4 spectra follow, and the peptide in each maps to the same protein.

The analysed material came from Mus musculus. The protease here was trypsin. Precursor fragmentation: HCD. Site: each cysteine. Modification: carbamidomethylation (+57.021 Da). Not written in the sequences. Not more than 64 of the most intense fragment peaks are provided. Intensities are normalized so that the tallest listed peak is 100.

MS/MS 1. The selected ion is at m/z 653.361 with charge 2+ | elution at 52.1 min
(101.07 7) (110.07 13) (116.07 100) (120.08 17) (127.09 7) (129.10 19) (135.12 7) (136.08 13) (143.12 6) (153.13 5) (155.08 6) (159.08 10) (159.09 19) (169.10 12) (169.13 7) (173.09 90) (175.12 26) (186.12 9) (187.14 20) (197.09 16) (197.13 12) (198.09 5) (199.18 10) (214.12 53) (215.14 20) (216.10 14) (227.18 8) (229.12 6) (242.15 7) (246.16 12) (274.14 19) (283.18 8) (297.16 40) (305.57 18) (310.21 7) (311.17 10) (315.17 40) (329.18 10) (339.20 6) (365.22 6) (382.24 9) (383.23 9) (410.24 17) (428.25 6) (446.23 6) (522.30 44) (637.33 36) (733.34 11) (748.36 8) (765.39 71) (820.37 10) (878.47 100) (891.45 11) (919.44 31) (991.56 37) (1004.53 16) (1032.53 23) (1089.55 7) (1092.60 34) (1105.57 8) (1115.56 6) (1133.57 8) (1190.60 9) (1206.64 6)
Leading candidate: VNTLLQDYLAR
Confidence: near certain
Fragment ions:
(101.07 7)[Imm-Q] (110.07 13)[n/a] (116.07 100)[n/a] (120.08 17)[n/a] (127.09 7)[n/a] (129.10 19)[n/a] (135.12 7)[n/a] (136.08 13)[Imm-Y] (143.12 6)[n/a] (153.13 5)[n/a] (155.08 6)[n/a] (159.08 10)[n/a] (159.09 19)[n/a] (169.10 12)[n/a] (169.13 7)[n/a] (173.09 90)[n/a] (175.12 26)[y1+] (186.12 9)[a2+] (187.14 20)[int TL-CO] (197.09 16)[b2-NH3+] (197.13 12)[int TL-H2O] (198.09 5)[int NT-H2O] (199.18 10)[int LL-CO] (214.12 53)[b2+] (215.14 20)[int TL] (216.10 14)[int NT] (227.18 8)[int LL] (229.12 6)[n/a] (242.15 7)[int LQ] (246.16 12)[y2+] (274.14 19)[n/a] (283.18 8)[n/a] (297.16 40)[b3-H2O+] (305.57 18)[n/a] (310.21 7)[n/a] (311.17 10)[int NTL-H2O] (315.17 40)[b3+] (329.18 10)[int NTL] (339.20 6)[n/a] (365.22 6)[n/a] (382.24 9)[n/a] (383.23 9)[n/a] (410.24 17)[b4-H2O+] (428.25 6)[b4+] (446.23 6)[n/a] (522.30 44)[y4+] (637.33 36)[y5+] (733.34 11)[n/a] (748.36 8)[y6-NH3+] (765.39 71)[y6+] (820.37 10)[n/a] (878.47 100)[y7+] (891.45 11)[n/a] (919.44 31)[n/a] (991.56 37)[y8+] (1004.53 16)[n/a] (1032.53 23)[n/a] (1089.55 7)[n/a] (1092.60 34)[y9+] (1105.57 8)[n/a] (1115.56 6)[n/a] (1133.57 8)[n/a] (1190.60 9)[n/a] (1206.64 6)[y10+]

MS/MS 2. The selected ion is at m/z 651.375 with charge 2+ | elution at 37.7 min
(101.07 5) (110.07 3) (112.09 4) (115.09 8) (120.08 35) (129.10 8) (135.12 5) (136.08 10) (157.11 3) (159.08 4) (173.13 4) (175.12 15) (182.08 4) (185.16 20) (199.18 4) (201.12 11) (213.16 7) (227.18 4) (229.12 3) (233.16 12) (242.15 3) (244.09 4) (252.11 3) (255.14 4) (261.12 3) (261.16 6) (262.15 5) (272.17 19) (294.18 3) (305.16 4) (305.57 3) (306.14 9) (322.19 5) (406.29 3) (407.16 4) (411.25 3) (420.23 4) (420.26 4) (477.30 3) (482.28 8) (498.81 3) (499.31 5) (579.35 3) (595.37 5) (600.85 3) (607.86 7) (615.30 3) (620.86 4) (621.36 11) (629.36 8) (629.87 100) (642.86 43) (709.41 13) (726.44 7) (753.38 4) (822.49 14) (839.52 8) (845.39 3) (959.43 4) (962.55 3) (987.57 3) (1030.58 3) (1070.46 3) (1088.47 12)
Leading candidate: TGFR[Deamidated]LNLARPR
Confidence: very likely
Fragment ions:
(101.07 5)[n/a] (110.07 3)[n/a] (112.09 4)[Imm-R-NH3] (115.09 8)[n/a] (120.08 35)[Imm-F] (129.10 8)[n/a] (135.12 5)[n/a] (136.08 10)[n/a] (157.11 3)[y1-H2O+] (159.08 4)[b2+] (173.13 4)[n/a] (175.12 15)[y1+] (182.08 4)[n/a] (185.16 20)[n/a] (199.18 4)[n/a] (201.12 11)[n/a] (213.16 7)[n/a] (227.18 4)[n/a] (229.12 3)[n/a] (233.16 12)[n/a] (242.15 3)[n/a] (244.09 4)[n/a] (252.11 3)[n/a] (255.14 4)[y2-NH3+] (261.12 3)[n/a] (261.16 6)[n/a] (262.15 5)[n/a] (272.17 19)[y2+] (294.18 3)[n/a] (305.16 4)[n/a] (305.57 3)[n/a] (306.14 9)[b3+] (322.19 5)[n/a] (406.29 3)[n/a] (407.16 4)[n/a] (411.25 3)[y3-NH3+] (420.23 4)[n/a] (420.26 4)[y7++] (477.30 3)[n/a] (482.28 8)[y4-NH3+] (498.81 3)[y8++] (499.31 5)[y4+] (579.35 3)[n/a] (595.37 5)[y5-NH3+] (600.85 3)[y10++] (607.86 7)[n/a] (615.30 3)[n/a] (620.86 4)[n/a] (621.36 11)[n/a] (629.36 8)[n/a] (629.87 100)[n/a] (642.86 43)[parent-NH3++] (709.41 13)[y6-NH3+] (726.44 7)[y6+] (753.38 4)[n/a] (822.49 14)[y7-NH3+] (839.52 8)[y7+] (845.39 3)[n/a] (959.43 4)[n/a] (962.55 3)[n/a] (987.57 3)[n/a] (1030.58 3)[b9+] (1070.46 3)[n/a] (1088.47 12)[n/a]

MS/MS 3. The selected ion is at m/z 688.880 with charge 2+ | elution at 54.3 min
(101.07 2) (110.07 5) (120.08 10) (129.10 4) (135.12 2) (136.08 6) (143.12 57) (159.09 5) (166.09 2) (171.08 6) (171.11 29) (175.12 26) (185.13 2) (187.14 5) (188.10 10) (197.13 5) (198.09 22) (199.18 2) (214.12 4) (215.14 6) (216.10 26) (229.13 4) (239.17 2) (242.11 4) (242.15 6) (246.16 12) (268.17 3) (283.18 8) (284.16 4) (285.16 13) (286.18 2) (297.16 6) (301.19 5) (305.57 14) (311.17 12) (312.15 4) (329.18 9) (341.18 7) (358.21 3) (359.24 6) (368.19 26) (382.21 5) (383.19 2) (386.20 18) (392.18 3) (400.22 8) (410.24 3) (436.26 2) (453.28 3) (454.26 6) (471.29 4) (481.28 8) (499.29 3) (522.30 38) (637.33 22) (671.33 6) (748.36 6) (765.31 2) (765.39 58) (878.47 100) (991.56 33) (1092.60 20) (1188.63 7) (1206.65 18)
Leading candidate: AVNTLLQDYLAR
Confidence: near certain
Fragment ions:
(101.07 2)[Imm-Q] (110.07 5)[n/a] (120.08 10)[n/a] (129.10 4)[n/a] (135.12 2)[n/a] (136.08 6)[Imm-Y] (143.12 57)[a2+] (159.09 5)[n/a] (166.09 2)[n/a] (171.08 6)[n/a] (171.11 29)[b2+] (175.12 26)[y1+] (185.13 2)[int LA] (187.14 5)[int TL-CO] (188.10 10)[int NT-CO] (197.13 5)[int TL-H2O] (198.09 22)[int NT-H2O] (199.18 2)[n/a] (214.12 4)[int VN] (215.14 6)[int TL] (216.10 26)[int NT] (229.13 4)[y2-NH3+] (239.17 2)[n/a] (242.11 4)[n/a] (242.15 6)[int LQ] (246.16 12)[y2+] (268.17 3)[n/a] (283.18 8)[n/a] (284.16 4)[n/a] (285.16 13)[b3+] (286.18 2)[n/a] (297.16 6)[n/a] (301.19 5)[n/a] (305.57 14)[n/a] (311.17 12)[int NTL-H2O] (312.15 4)[n/a] (329.18 9)[int NTL] (341.18 7)[n/a] (358.21 3)[a4+] (359.24 6)[y3+] (368.19 26)[b4-H2O+] (382.21 5)[n/a] (383.19 2)[n/a] (386.20 18)[b4+] (392.18 3)[int DYL] (400.22 8)[n/a] (410.24 3)[n/a] (436.26 2)[n/a] (453.28 3)[n/a] (454.26 6)[n/a] (471.29 4)[a5+] (481.28 8)[b5-H2O+] (499.29 3)[b5+] (522.30 38)[y4+] (637.33 22)[y5+] (671.33 6)[n/a] (748.36 6)[y6-NH3+] (765.31 2)[n/a] (765.39 58)[y6+] (878.47 100)[y7+] (991.56 33)[y8+] (1092.60 20)[y9+] (1188.63 7)[y10-H2O+] (1206.65 18)[y10+]

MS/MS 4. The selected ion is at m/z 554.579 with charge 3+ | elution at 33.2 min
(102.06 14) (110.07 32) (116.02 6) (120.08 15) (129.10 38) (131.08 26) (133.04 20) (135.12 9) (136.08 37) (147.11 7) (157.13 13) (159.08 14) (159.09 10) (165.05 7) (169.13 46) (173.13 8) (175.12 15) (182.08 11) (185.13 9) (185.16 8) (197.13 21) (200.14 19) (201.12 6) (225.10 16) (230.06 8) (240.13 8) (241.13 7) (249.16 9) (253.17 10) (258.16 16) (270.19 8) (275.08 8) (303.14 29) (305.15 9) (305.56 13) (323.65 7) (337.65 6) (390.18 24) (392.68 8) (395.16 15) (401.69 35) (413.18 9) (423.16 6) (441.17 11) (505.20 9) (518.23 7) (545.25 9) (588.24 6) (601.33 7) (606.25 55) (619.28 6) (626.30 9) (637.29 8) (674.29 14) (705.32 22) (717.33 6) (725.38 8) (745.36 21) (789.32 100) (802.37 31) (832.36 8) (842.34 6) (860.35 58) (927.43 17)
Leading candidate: LRDCEDAPVTDSHF
Confidence: near certain
Fragment ions:
(102.06 14)[Imm-E] (110.07 32)[Imm-H] (116.02 6)[n/a] (120.08 15)[Imm-F] (129.10 38)[n/a] (131.08 26)[n/a] (133.04 20)[Imm-C(cam)] (135.12 9)[n/a] (136.08 37)[n/a] (147.11 7)[n/a] (157.13 13)[n/a] (159.08 14)[n/a] (159.09 10)[n/a] (165.05 7)[n/a] (169.13 46)[int PV-CO] (173.13 8)[int VT-CO] (175.12 15)[n/a] (182.08 11)[n/a] (185.13 9)[n/a] (185.16 8)[n/a] (197.13 21)[int PV] (200.14 19)[n/a] (201.12 6)[int VT] (225.10 16)[int SH] (230.06 8)[n/a] (240.13 8)[n/a] (241.13 7)[n/a] (249.16 9)[n/a] (253.17 10)[b2-NH3+] (258.16 16)[n/a] (270.19 8)[b2+] (275.08 8)[n/a] (303.14 29)[y2+] (305.15 9)[n/a] (305.56 13)[n/a] (323.65 7)[n/a] (337.65 6)[b5++] (390.18 24)[y3+] (392.68 8)[y7-H2O++] (395.16 15)[b6++] (401.69 35)[y7++] (413.18 9)[n/a] (423.16 6)[n/a] (441.17 11)[int TDSH] (505.20 9)[y4+] (518.23 7)[n/a] (545.25 9)[b4+] (588.24 6)[y5-H2O+] (601.33 7)[n/a] (606.25 55)[y5+] (619.28 6)[n/a] (626.30 9)[n/a] (637.29 8)[int PVTDSH] (674.29 14)[b5+] (705.32 22)[y6+] (717.33 6)[n/a] (725.38 8)[n/a] (745.36 21)[n/a] (789.32 100)[b6+] (802.37 31)[y7+] (832.36 8)[a7+] (842.34 6)[b7-H2O+] (860.35 58)[b7+] (927.43 17)[n/a]

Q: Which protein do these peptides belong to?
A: Cartilage intermediate layer protein 2 (Cilp2, D3Z7H8).

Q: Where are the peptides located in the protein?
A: TGFRLNLARPR (863-873), LRDCEDAPVTDSHF (890-903), AVNTLLQDYLAR (1028-1039), VNTLLQDYLAR (1029-1039).

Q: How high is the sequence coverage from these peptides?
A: The covered part amounts to 37 of 1162 residues (3%).